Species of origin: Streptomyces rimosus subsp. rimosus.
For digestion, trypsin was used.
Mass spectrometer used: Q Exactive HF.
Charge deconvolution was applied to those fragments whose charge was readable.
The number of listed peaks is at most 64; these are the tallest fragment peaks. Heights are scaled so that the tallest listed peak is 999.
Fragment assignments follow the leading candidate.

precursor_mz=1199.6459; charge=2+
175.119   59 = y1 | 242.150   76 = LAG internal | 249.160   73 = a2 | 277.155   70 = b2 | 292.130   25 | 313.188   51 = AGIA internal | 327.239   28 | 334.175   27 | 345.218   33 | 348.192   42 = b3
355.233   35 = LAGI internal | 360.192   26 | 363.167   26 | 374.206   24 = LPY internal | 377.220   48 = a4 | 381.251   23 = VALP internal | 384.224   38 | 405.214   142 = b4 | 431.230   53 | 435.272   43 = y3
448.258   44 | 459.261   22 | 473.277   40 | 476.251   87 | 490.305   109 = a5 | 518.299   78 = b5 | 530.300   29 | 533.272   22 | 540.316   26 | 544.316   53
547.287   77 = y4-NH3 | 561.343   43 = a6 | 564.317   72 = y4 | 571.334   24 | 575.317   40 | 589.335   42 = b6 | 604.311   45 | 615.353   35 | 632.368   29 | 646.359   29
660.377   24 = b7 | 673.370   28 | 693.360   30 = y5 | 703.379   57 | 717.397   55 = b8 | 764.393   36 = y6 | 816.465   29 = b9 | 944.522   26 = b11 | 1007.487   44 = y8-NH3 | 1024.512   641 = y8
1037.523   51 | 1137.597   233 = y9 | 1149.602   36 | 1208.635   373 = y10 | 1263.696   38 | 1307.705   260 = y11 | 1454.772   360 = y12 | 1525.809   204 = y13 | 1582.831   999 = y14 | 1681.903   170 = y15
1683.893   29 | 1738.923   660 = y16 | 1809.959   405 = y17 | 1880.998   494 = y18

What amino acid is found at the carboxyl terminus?
Arginine (R).

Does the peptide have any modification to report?
No reportable modification.

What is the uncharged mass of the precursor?
Mass (neutral) 2397.277 Da, computed as (m/z − 1.00728) × 2.

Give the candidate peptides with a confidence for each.
* YLAGIAAGVGAFVALPYAEEFIR, 0.99

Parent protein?
Diguanylate cyclase (SRIMR7_08165, A0ABY3YXL6), residues 179 to 201.

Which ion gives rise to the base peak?
m/z 1582.831 is assigned as y14, that is, the last 14 residues (GAFVALPYAEEFIR), charge 1+.

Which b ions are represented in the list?
b2, b3, b4, b5, b6, b7, b8, b9 and b11.

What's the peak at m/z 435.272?
The peak at m/z 435.272 is assigned to y3, which represents the last 3 residues (FIR), charge 1+.